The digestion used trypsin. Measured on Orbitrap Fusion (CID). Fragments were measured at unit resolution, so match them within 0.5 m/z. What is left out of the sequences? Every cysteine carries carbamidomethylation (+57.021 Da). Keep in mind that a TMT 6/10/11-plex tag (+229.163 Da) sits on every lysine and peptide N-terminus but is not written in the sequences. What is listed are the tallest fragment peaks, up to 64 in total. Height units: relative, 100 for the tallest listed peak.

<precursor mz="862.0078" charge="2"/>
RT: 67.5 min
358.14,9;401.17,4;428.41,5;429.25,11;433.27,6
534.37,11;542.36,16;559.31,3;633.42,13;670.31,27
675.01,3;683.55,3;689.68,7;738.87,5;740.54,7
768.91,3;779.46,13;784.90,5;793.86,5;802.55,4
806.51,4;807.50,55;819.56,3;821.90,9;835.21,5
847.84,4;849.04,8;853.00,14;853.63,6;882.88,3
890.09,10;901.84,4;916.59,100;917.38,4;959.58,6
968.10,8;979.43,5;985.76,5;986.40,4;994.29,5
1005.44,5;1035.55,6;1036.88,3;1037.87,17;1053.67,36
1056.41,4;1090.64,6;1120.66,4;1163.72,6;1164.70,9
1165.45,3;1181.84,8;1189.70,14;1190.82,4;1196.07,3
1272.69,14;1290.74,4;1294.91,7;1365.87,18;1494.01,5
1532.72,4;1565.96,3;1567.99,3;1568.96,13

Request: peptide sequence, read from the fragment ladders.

The precursor at m/z 862.0078 with charge 2+ has a neutral mass of 1722.001 Da.

We read the y series from the C-terminus, starting from water plus a proton (19.018):
y2 433.27: +414.25 = a gap (could be G + K(+229.16), in either order)
y3 534.37: +101.10 = T
y4 633.42: +99.05 = V
y5 819.56: +186.14 = W
y6 916.59: +97.03 = P
y7 1053.67: +137.08 = H
y8 1181.84: +128.17 = Q
y9 1294.91: +113.07 = L/I
y10 1365.87: +70.96 = A
Subtracting the last y ion from MH+: 357.14 = Q with the terminal +229.16

From the N-terminus, the b series, with one proton (1.007) as its origin:
b1 358.14: +357.13 = Q with the terminal +229.16
b2 429.25: +71.11 = A
b3 542.36: +113.11 = L/I
b4 670.31: +127.95 = Q
b5 807.50: +137.19 = H
b7 1090.64: +283.14 = a gap (could be P + W, in either order)
b8 1189.70: +99.06 = V
b9 1290.74: +101.04 = T
Between the last b ion and the whole peptide (MH+ - H2O): 414.26 = a gap (could be G + K(+229.16), in either order)

From these steps alone: QALQHPWVT<gap 414.25>. L stands for leucine or isoleucine, which have the same mass.

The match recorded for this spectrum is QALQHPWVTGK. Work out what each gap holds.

GK[TMT6plex] accounts for the 414.25 gap (calc. 414.279).
Peptide mass: 1721.998 Da (calculated).

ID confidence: 99%
Peaks accounted for:
916.59: y6
807.50: b5
1053.67: y7
670.31: b4
1365.87: y10
542.36: b3
853.00: p-H2O²⁺
1272.69: b9-H2O
1189.70: b8
633.42: y4
779.46: a5
429.25: b2
534.37: y3
358.14: b1
1164.70: y8-NH3
1181.84: y8
1294.91: y9
433.27: y2
1090.64: b7
1163.72: y8-H2O
1035.55: y7-H2O
802.55: y5-NH3
1290.74: b9
1190.82: b8+i
819.56: y5
683.55: y10²⁺